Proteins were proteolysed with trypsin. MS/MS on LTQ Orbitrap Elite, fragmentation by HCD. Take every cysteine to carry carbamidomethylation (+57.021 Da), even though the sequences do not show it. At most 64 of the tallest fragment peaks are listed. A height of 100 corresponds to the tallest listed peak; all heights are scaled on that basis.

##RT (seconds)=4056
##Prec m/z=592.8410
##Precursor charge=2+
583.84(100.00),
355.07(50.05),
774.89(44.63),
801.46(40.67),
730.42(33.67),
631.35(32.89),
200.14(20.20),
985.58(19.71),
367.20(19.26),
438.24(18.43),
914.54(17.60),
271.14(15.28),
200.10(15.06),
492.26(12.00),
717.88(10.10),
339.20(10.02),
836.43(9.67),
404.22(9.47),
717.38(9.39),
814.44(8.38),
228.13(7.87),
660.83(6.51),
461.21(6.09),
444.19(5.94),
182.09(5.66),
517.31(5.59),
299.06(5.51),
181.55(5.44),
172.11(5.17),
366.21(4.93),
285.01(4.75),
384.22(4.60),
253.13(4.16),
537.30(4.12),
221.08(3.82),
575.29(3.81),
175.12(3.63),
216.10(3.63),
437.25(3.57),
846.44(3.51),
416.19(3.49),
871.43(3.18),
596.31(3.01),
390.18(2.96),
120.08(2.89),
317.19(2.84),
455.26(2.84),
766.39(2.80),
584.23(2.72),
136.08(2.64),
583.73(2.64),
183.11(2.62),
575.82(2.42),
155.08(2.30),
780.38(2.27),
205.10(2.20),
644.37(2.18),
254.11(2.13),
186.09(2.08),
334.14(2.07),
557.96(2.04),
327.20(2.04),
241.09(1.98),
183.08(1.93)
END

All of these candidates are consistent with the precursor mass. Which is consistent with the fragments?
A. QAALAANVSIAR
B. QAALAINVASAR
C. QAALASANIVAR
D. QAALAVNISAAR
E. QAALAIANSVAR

Option D. Match counts for b and y ions: 9 for A, 10 for B, 9 for C, 13 for D and 9 for E.

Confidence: near certain
Peak annotations:
172.11 a2
175.12 y1
182.09 b2-H2O
183.08 b2-NH3
200.10 b2
200.14 internal-NI-CO
228.13 internal-NI
253.13 b3-H2O
254.11 b3-NH3
271.14 b3
317.19 y3
327.20 internal-VNI
366.21 b4-H2O
367.20 b4-NH3
384.22 b4
404.22 y4
437.25 b5-H2O
438.24 b5-NH3
455.26 b5
517.31 y5
537.30 b6-NH3
583.84 parent-H2O^2+
631.35 y6
730.42 y7
801.46 y8
914.54 y9
985.58 y10